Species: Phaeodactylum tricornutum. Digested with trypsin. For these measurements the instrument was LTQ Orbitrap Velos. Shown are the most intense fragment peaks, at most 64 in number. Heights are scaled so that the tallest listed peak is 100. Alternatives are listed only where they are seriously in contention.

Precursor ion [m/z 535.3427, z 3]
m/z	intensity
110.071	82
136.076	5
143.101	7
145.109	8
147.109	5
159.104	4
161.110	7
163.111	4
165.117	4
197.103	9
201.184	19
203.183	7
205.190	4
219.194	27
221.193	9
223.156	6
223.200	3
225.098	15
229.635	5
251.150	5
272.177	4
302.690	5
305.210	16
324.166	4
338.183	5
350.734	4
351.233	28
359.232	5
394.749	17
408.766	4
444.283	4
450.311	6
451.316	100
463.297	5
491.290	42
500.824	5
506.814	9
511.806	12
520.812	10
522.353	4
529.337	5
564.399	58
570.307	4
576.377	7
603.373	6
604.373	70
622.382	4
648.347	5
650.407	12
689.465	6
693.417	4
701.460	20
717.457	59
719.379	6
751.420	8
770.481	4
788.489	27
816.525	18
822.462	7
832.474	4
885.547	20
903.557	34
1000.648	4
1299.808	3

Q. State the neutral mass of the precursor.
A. 1603.006 Da, found by subtracting 1.00728 from the m/z and multiplying the difference by 3.

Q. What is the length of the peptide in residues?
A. The peptide has 8 residues.

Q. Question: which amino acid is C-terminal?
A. Lysine [K].

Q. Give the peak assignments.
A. 110.071 (imm. H), 197.103 (int(SH-CO)), 223.156 (int(HI-CO)), 225.098 (int(SH)), 251.150 (int(HI)), 305.210 (whole tag), 324.166 (int(VSH)), 338.183 (int(SHI)), 351.233 (y3++), 394.749 (y4++), 444.283 (y5++), 451.316 (y1+), 463.297 (a1+), 491.290 (b1+), 500.824 (y6++), 511.806 (b6-H2O++), 520.812 (b6++), 529.337 (p-H2O+++), 564.399 (y2+), 576.377 (a2+), 604.373 (b2+), 689.465 (a3+), 701.460 (y3+), 717.457 (b3+), 770.481 (y4-H2O+), 788.489 (y4+), 816.525 (b4+), 885.547 (b5-H2O+), 903.557 (b5+), 1000.648 (y6+)

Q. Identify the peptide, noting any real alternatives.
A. [iTRAQ8plex]-WLLVSHIK[iTRAQ8plex], probability 99%

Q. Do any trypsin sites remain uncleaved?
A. There are none.

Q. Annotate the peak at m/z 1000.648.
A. The m/z 1000.648 peak is y6+, meaning the last 6 residues (LVSHIK), charge 1+.